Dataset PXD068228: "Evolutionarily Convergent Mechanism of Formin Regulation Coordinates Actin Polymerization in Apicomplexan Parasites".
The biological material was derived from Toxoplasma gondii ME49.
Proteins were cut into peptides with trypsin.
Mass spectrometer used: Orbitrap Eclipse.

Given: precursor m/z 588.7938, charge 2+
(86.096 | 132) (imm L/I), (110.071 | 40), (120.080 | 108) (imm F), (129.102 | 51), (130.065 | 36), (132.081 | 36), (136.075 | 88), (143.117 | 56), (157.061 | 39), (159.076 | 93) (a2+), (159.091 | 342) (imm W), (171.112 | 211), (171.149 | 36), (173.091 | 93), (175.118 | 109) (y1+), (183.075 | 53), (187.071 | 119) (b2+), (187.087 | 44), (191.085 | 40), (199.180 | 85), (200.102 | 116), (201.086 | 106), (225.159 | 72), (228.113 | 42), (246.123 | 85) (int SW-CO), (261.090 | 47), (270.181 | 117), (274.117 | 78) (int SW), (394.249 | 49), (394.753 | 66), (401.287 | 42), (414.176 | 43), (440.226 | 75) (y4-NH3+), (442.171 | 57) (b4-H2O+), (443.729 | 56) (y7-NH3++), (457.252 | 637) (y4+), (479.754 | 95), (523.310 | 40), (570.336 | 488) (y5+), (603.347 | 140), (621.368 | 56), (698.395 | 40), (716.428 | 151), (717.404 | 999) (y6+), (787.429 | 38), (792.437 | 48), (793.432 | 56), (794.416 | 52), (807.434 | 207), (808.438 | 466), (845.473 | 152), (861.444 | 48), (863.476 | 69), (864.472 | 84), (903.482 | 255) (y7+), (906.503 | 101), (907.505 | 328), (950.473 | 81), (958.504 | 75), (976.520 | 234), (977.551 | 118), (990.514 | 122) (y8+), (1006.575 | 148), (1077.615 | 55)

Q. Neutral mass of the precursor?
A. It is 1175.573 Da, since (m/z − 1.00728) × 2 gives that value.

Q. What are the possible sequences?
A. DASWFLPNAR
ID confidence: almost certain
Other possibilities: n/a

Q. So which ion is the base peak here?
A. That peak, m/z 717.404, is y6+: the last 6 residues (FLPNAR), charge 1+.

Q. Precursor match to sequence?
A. Calculated m/z 588.7935 implies an error of +0.6 ppm.

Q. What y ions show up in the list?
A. y1, y4, y5, y6, y7 and y8.

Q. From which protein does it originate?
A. Transmembrane protein (TGME49_225160, S8F0M7), residues 197 to 206.